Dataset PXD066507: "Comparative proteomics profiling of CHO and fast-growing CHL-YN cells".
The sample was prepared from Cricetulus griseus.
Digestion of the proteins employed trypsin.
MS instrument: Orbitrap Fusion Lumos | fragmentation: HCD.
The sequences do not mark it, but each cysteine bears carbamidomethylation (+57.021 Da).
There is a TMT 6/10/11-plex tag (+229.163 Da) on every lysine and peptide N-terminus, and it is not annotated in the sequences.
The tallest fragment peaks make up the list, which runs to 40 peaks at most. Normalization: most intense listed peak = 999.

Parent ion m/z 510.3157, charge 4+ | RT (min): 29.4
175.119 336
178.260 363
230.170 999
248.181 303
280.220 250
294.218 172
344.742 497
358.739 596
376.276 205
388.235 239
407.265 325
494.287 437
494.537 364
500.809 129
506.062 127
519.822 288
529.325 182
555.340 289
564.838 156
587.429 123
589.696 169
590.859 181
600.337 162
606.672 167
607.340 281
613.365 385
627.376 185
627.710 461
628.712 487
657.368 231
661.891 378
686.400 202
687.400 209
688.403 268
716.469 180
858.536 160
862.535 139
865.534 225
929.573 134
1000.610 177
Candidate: KEPPQAAAASKPR - firm, 99%
Chemical formula: C82[13C]12H159N22[15N]3O24
Mass error: +1.6 ppm
Share of listed intensity explained: 48%
Source protein: Leucine-rich repeat and WD repeat-containing protein 1 (Lrwd1, A0A8C2QKM5)
Protein positions: 214-226
Precursor neutral mass: 2037.234 Da
Order not fixed by the main ion series: S10-K11
Annotation:
230.170  tag ion
358.739  b2²⁺
613.365  y10²⁺
661.891  b9²⁺
175.119  y1
407.265  b3²⁺
555.340  b6²⁺
519.822  b5²⁺
590.859  b7²⁺
716.469  b2
1000.610  y8
294.218  b1²⁺
589.696  b11³⁺
858.536  y6
564.838  y9²⁺
929.573  y7
500.809  y8²⁺
506.062  precursor-NH3⁴⁺
587.429  b1